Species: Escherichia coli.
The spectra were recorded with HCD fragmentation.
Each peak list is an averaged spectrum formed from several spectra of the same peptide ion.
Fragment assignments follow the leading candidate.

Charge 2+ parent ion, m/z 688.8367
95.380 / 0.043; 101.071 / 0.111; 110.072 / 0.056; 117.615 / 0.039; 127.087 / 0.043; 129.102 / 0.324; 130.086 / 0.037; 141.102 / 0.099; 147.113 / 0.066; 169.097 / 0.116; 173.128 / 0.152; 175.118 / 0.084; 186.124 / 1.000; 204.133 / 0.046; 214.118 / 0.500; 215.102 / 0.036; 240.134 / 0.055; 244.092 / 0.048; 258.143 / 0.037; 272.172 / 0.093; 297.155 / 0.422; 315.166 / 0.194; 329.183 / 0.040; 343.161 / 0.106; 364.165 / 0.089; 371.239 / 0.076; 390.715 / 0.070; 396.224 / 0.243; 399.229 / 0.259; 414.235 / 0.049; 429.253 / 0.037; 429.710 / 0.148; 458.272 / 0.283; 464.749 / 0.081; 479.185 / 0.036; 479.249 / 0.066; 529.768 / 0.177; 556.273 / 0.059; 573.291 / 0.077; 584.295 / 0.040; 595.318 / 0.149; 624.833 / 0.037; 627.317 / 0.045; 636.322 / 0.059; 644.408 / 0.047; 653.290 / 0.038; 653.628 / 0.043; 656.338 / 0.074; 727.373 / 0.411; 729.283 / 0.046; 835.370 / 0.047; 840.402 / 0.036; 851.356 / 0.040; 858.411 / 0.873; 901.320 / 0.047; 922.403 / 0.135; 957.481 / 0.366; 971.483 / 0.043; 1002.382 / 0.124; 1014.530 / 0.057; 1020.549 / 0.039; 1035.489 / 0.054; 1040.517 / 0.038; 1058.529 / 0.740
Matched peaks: 175.118 (y1) | 186.124 (a2) | 214.118 (b2) | 272.172 (y2) | 297.155 (b3-H2O) | 315.166 (b3) | 371.239 (y3) | 396.224 (b4-H2O) | 414.235 (b4) | 458.272 (y4) | 556.273 (y5-NH3)
Ranked matches: {"NVTVM[Carbamidomethyl]AMDSVPR": "60%", "NVTVMAM[Carbamidomethyl]DSVPR": "35%"}
The doubt is over which residue is modified.
Protein match: NAD(P) transhydrogenase subunit alpha (pntA, P07001) | Position in protein: 109-120